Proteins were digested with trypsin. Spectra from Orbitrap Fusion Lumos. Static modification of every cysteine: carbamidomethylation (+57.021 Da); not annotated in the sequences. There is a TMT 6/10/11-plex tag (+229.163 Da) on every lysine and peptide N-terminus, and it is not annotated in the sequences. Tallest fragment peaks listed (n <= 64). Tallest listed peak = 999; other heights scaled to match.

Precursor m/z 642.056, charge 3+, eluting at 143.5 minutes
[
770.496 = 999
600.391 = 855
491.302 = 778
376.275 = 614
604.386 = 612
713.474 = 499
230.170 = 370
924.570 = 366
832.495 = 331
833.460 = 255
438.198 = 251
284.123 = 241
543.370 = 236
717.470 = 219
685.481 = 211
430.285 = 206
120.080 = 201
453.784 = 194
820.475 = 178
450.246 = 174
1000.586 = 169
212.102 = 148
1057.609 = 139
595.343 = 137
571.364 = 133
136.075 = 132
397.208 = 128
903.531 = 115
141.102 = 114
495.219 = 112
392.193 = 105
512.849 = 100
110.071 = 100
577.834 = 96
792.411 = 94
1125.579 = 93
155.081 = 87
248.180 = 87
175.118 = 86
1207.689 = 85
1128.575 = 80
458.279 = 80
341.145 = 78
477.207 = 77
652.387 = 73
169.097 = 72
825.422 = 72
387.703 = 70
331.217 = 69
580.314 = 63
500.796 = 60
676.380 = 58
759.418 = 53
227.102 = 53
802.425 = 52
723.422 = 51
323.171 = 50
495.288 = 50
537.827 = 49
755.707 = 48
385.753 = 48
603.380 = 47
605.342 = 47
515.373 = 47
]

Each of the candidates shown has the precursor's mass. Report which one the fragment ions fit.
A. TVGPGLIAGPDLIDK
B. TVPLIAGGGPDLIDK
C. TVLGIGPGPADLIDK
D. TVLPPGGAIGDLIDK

Which one? C, TVLGIGPGPADLIDK.

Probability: 99%
Marked peaks: 376.28 = y1 | 491.30 = y2 | 604.39 = y3 | 717.47 = y4 | 832.50 = y5 | 903.53 = y6 | 1000.59 = y7 | 500.80 = y7²⁺ | 1057.61 = y8 | 577.83 = y9²⁺ | 331.22 = b1 | 430.29 = b2 | 543.37 = b3 | 600.39 = b4 | 713.47 = b5 | 770.50 = b6 | 924.57 = b8 | 1207.69 = b11 | 515.37 = a3 | 685.48 = a5 | 141.10 = PA-CO internal | 155.08 = GP internal | 169.10 = PA internal | 212.10 = GPG internal | 284.12 = PAD internal | 323.17 = PGPA internal | 341.15 = GPAD internal | 397.21 = PADL internal | 438.20 = PGPAD internal | 230.17 = cleaved tag